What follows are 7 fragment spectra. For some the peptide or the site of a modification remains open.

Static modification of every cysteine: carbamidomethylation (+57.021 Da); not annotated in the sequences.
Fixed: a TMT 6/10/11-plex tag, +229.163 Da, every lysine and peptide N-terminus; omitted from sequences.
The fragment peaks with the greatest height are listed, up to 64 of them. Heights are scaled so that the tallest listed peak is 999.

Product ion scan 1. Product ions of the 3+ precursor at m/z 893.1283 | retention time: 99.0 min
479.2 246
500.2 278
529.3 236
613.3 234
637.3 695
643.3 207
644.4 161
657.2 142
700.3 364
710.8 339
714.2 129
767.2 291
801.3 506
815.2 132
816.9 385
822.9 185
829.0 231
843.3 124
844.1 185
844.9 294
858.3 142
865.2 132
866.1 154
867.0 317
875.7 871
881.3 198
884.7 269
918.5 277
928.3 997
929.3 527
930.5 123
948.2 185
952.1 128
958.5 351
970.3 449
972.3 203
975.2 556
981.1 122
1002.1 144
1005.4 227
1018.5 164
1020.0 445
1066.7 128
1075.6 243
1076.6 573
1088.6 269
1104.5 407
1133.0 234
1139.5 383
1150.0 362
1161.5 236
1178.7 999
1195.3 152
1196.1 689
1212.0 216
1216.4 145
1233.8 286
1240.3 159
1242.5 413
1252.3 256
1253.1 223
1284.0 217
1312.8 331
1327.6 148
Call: VMAINGIPTEDSTFEEANQLLR [0.90]
Molecular formula: C113[13C]4H190N29[15N]O39S
Calculated monoisotopic mass: 2676.3632 Da
Cleavages seen: 7 of 21
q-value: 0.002
Species: Mus musculus
Measured neutral mass: 2676.363 Da
Annotated peaks:
479.2 246 ?
500.2 278 ?
529.3 236 y4
613.3 234 ?
637.3 695 ?
643.3 207 y5
644.4 161 ?
657.2 142 ?
700.3 364 ?
710.8 339 ?
714.2 129 y6
767.2 291 ?
801.3 506 ?
815.2 132 ?
816.9 385 ?
822.9 185 ?
829.0 231 ?
843.3 124 y7
844.1 185 ?
844.9 294 ?
858.3 142 ?
865.2 132 ?
866.1 154 ?
867.0 317 ?
875.7 871 y15(2+)
881.3 198 ?
884.7 269 ?
918.5 277 ?
928.3 997 ?
929.3 527 ?
930.5 123 ?
948.2 185 ?
952.1 128 ?
958.5 351 ?
970.3 449 ?
972.3 203 ?
975.2 556 ?
981.1 122 ?
1002.1 144 ?
1005.4 227 ?
1018.5 164 ?
1020.0 445 ?
1066.7 128 ?
1075.6 243 ?
1076.6 573 ?
1088.6 269 ?
1104.5 407 ?
1133.0 234 ?
1139.5 383 b19(2+)
1150.0 362 ?
1161.5 236 ?
1178.7 999 ?
1195.3 152 ?
1196.1 689 ?
1212.0 216 ?
1216.4 145 ?
1233.8 286 ?
1240.3 159 ?
1242.5 413 ?
1252.3 256 b21(2+)
1253.1 223 ?
1284.0 217 ?
1312.8 331 ?
1327.6 148 ?

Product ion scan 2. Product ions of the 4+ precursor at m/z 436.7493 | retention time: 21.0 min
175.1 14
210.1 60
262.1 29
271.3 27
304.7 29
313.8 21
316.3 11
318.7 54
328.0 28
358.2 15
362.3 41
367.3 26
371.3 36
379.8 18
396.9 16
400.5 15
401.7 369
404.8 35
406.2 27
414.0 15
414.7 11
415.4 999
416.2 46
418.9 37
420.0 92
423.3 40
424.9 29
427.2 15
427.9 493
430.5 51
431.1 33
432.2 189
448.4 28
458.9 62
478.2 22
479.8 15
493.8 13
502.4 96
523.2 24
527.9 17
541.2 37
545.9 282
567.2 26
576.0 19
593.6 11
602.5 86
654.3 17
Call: HSSLSSSAKPER [0.99]
Molecular formula: C68[13C]8H128N20[15N]2O24
Calculated monoisotopic mass: 1742.9681 Da
Cleavages seen: 4 of 11
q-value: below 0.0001
Species: Mus musculus
Measured neutral mass: 1742.968 Da
Annotated peaks:
175.1 14 ?
210.1 60 ?
262.1 29 ?
271.3 27 ?
304.7 29 ?
313.8 21 ?
316.3 11 ?
318.7 54 ?
328.0 28 ?
358.2 15 ?
362.3 41 ?
367.3 26 b1
371.3 36 ?
379.8 18 ?
396.9 16 ?
400.5 15 ?
401.7 369 ?
404.8 35 ?
406.2 27 ?
414.0 15 ?
414.7 11 ?
415.4 999 ?
416.2 46 ?
418.9 37 ?
420.0 92 ?
423.3 40 ?
424.9 29 ?
427.2 15 ?
427.9 493 ?
430.5 51 ?
431.1 33 ?
432.2 189 p-18(4+)
448.4 28 ?
458.9 62 ?
478.2 22 ?
479.8 15 ?
493.8 13 ?
502.4 96 y7(2+)
523.2 24 ?
527.9 17 ?
541.2 37 b3
545.9 282 y8(2+)
567.2 26 ?
576.0 19 ?
593.6 11 ?
602.5 86 y9(2+)
654.3 17 ?

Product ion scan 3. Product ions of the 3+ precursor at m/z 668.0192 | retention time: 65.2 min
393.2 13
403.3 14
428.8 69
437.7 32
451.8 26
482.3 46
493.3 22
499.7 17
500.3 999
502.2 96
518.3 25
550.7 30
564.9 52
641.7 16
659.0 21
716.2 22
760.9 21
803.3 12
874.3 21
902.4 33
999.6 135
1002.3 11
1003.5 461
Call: QETQSAEPPPPEPPRI [0.90]
Molecular formula: C85[13C]4H141N22[15N]O29
Calculated monoisotopic mass: 2001.0370 Da
Cleavages seen: 6 of 15
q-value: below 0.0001
Species: Mus musculus
Measured neutral mass: 2001.036 Da
Annotated peaks:
393.2 13 ?
403.3 14 ?
428.8 69 ?
437.7 32 ?
451.8 26 y8(2+)
482.3 46 y4
493.3 22 ?
499.7 17 ?
500.3 999 y9(2+)
502.2 96 b7(2+)
518.3 25 ?
550.7 30 b8(2+)
564.9 52 y10(2+)
641.7 16 ?
659.0 21 ?
716.2 22 b4
760.9 21 b12(2+)
803.3 12 b5
874.3 21 b6
902.4 33 y8
999.6 135 y9
1002.3 11 ?
1003.5 461 b7

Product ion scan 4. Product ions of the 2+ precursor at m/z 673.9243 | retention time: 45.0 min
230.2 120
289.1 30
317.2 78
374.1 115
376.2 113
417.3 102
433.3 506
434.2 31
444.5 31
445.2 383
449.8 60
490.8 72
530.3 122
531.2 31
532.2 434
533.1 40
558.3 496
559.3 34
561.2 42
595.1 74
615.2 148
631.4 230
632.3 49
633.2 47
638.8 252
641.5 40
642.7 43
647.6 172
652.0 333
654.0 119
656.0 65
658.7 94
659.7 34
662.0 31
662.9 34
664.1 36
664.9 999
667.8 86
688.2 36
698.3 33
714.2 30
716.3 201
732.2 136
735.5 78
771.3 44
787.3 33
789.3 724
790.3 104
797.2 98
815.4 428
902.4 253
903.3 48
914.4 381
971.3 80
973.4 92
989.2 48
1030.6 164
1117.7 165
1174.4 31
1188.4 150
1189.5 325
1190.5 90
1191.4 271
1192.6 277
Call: SGAIGTVVGK [0.99]
Molecular formula: C54[13C]8H109N13[15N]2O17
Calculated monoisotopic mass: 1345.8335 Da
Cleavages seen: 9 of 9
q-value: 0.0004
Species: Mus musculus
Measured neutral mass: 1345.834 Da
Annotated peaks:
230.2 120 ?
289.1 30 a1
317.2 78 ?
374.1 115 b2
376.2 113 y1
417.3 102 ?
433.3 506 y2
434.2 31 y2 13C
444.5 31 ?
445.2 383 b3
449.8 60 ?
490.8 72 ?
530.3 122 a4
531.2 31 ?
532.2 434 y3
533.1 40 y3 13C
558.3 496 b4
559.3 34 b4 13C
561.2 42 ?
595.1 74 ?
615.2 148 b5
631.4 230 y4
632.3 49 y4 13C
633.2 47 ?
638.8 252 ?
641.5 40 ?
642.7 43 ?
647.6 172 ?
652.0 333 ?
654.0 119 ?
656.0 65 ?
658.7 94 ?
659.7 34 ?
662.0 31 ?
662.9 34 ?
664.1 36 ?
664.9 999 p-18(2+)
667.8 86 ?
688.2 36 ?
698.3 33 b6-18
714.2 30 ?
716.3 201 b6
732.2 136 y5
735.5 78 ?
771.3 44 ?
787.3 33 a7
789.3 724 y6
790.3 104 y6 13C
797.2 98 ?
815.4 428 b7
902.4 253 y7
903.3 48 y7 13C
914.4 381 b8
971.3 80 b9
973.4 92 y8
989.2 48 ?
1030.6 164 y9
1117.7 165 ?
1174.4 31 ?
1188.4 150 ?
1189.5 325 ?
1190.5 90 ?
1191.4 271 ?
1192.6 277 ?

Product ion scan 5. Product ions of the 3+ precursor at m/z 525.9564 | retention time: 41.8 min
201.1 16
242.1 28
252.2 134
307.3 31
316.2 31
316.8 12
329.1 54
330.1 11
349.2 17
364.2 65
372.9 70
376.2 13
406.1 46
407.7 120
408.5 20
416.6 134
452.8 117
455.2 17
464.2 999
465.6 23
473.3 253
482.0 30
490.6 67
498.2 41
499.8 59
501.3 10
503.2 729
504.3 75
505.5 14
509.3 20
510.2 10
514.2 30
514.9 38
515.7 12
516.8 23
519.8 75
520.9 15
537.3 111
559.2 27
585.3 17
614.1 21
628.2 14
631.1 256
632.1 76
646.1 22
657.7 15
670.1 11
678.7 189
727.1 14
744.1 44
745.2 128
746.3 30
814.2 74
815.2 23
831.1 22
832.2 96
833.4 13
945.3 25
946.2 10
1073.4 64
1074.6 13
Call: ETVSVSLQPGSSR [0.99]
Molecular formula: C63[13C]4H115N18[15N]O24
Calculated monoisotopic mass: 1574.8467 Da
Cleavages seen: 7 of 12
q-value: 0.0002
Species: Mus musculus
Measured neutral mass: 1574.847 Da
Annotated peaks:
201.1 16 ?
242.1 28 ?
252.2 134 y5(2+)
307.3 31 ?
316.2 31 y6(2+)
316.8 12 ?
329.1 54 ?
330.1 11 ?
349.2 17 ?
364.2 65 ?
372.9 70 ?
376.2 13 ?
406.1 46 y4
407.7 120 b6-18(2+) or y8-17(2+)
408.5 20 ?
416.6 134 b6(2+) or y8(2+)
452.8 117 ?
455.2 17 ?
464.2 999 b7-18(2+)
465.6 23 y9(2+)
473.3 253 b7(2+)
482.0 30 ?
490.6 67 ?
498.2 41 ?
499.8 59 ?
501.3 10 ?
503.2 729 y5
504.3 75 y5 13C
505.5 14 ?
509.3 20 ?
510.2 10 ?
514.2 30 ?
514.9 38 ?
515.7 12 ?
516.8 23 ?
519.8 75 p-18(3+)
520.9 15 ?
537.3 111 b8(2+)
559.2 27 b3
585.3 17 ?
614.1 21 ?
628.2 14 ?
631.1 256 y6
632.1 76 y6 13C
646.1 22 b4
657.7 15 ?
670.1 11 ?
678.7 189 ?
727.1 14 ?
744.1 44 y7
745.2 128 b5
746.3 30 b5 13C
814.2 74 ?
815.2 23 ?
831.1 22 y8
832.2 96 b6
833.4 13 b6 13C
945.3 25 b7
946.2 10 b7 13C
1073.4 64 b8
1074.6 13 ?

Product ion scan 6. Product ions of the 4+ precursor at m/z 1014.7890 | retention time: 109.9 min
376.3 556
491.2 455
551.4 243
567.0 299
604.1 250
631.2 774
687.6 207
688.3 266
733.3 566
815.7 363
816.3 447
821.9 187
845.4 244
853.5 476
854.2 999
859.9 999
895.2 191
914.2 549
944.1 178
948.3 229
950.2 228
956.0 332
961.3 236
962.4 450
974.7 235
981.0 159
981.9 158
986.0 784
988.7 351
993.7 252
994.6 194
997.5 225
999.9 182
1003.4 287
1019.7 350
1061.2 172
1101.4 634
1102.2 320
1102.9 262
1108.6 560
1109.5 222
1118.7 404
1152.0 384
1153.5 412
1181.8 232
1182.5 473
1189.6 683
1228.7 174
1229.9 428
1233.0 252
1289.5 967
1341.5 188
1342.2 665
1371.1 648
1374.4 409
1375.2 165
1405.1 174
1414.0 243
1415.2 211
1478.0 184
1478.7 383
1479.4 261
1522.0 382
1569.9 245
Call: NMDTSAVLAEIPAGPGREPVQTLYSQSPALELDK [0.99]
Molecular formula: C172[13C]8H293N43[15N]2O58S
Calculated monoisotopic mass: 4055.1291 Da
Cleavages seen: 18 of 33
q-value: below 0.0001
Species: Mus musculus
Measured neutral mass: 4055.127 Da
Annotated peaks:
376.3 556 y1
491.2 455 y2
551.4 243 y8(2+)
567.0 299 b9(2+)
604.1 250 y3
631.2 774 ?
687.6 207 ?
688.3 266 ?
733.3 566 y4
815.7 363 ?
816.3 447 ?
821.9 187 ?
845.4 244 ?
853.5 476 ?
854.2 999 ?
859.9 999 ?
895.2 191 ?
914.2 549 ?
944.1 178 ?
948.3 229 b7
950.2 228 ?
956.0 332 b17(2+)
961.3 236 ?
962.4 450 ?
974.7 235 ?
981.0 159 ?
981.9 158 ?
986.0 784 ?
988.7 351 ?
993.7 252 ?
994.6 194 ?
997.5 225 y7-17
999.9 182 ?
1003.4 287 ?
1019.7 350 b18(2+)
1061.2 172 b8
1101.4 634 y8
1102.2 320 y8 13C
1102.9 262 ?
1108.6 560 ?
1109.5 222 ?
1118.7 404 ?
1152.0 384 y18(2+)
1153.5 412 ?
1181.8 232 ?
1182.5 473 b21(2+)
1189.6 683 ?
1228.7 174 ?
1229.9 428 ?
1233.0 252 b22(2+)
1289.5 967 b23(2+)
1341.5 188 ?
1342.2 665 y23(2+)
1371.1 648 b24(2+)
1374.4 409 ?
1375.2 165 ?
1405.1 174 b25-18(2+)
1414.0 243 b25(2+)
1415.2 211 ?
1478.0 184 ?
1478.7 383 b26(2+)
1479.4 261 ?
1522.0 382 b27(2+)
1569.9 245 ?

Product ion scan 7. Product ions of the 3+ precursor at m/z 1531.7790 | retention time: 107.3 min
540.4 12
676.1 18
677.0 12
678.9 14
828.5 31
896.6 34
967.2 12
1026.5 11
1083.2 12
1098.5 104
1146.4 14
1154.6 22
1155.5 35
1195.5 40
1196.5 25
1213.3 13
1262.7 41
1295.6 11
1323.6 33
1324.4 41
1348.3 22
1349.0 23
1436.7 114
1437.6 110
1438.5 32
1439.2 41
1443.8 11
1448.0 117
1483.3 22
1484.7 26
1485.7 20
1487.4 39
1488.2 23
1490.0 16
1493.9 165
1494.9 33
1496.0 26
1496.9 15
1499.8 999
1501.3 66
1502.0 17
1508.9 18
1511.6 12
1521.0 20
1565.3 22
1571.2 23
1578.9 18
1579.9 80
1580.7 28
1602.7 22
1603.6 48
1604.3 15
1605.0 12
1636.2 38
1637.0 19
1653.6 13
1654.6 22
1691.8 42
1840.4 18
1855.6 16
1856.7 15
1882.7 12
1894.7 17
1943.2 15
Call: IIPTLEEGLQLPS[+79.9663]PTATSQLPLESDAVECLNYQHYK [0.55]; alternatively IIPTLEEGLQLPSPT[+79.9663]ATSQLPLESDAVECLNYQHYK [0.15]; alternatively IIPTLEEGLQLPSPTATS[+79.9663]QLPLESDAVECLNYQHYK [0.10]; alternatively IIPTLEEGLQLPSPTAT[+79.9663]SQLPLESDAVECLNYQHYK [0.05]
Species: Mus musculus
Measured neutral mass: 4592.315 Da
Annotated peaks under the best match:
540.4 12 ?
676.1 18 ?
677.0 12 ?
678.9 14 ?
828.5 31 ?
896.6 34 b6
967.2 12 ?
1026.5 11 ?
1083.2 12 ?
1098.5 104 y16(2+)
1146.4 14 ?
1154.6 22 y17(2+)
1155.5 35 ?
1195.5 40 b9
1196.5 25 b9 13C
1213.3 13 ?
1262.7 41 ?
1295.6 11 ?
1323.6 33 b10
1324.4 41 ?
1348.3 22 y21(2+)
1349.0 23 ?
1436.7 114 b11
1437.6 110 b11 13C
1438.5 32 ?
1439.2 41 ?
1443.8 11 ?
1448.0 117 ?
1483.3 22 ?
1484.7 26 ?
1485.7 20 ?
1487.4 39 ?
1488.2 23 ?
1490.0 16 ?
1493.9 165 ?
1494.9 33 ?
1496.0 26 ?
1496.9 15 ?
1499.8 999 ?
1501.3 66 ?
1502.0 17 ?
1508.9 18 ?
1511.6 12 ?
1521.0 20 ?
1565.3 22 ?
1571.2 23 b28-98(2+)
1578.9 18 ?
1579.9 80 ?
1580.7 28 ?
1602.7 22 b13-98
1603.6 48 ?
1604.3 15 ?
1605.0 12 ?
1636.2 38 ?
1637.0 19 ?
1653.6 13 ?
1654.6 22 ?
1691.8 42 ?
1840.4 18 ?
1855.6 16 ?
1856.7 15 ?
1882.7 12 ?
1894.7 17 ?
1943.2 15 ?

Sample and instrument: The biological material was derived from Mus musculus. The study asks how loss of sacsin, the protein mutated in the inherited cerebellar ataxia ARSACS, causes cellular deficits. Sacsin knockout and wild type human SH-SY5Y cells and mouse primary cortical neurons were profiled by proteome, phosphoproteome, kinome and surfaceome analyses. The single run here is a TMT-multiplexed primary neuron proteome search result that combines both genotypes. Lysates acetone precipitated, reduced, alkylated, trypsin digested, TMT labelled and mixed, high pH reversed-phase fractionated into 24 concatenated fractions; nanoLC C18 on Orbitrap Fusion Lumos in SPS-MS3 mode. The peptides come from proteins digested with trypsin. Tandem mass spectra were obtained by CID. Low-resolution MS/MS; allow 0.5 m/z on fragment masses.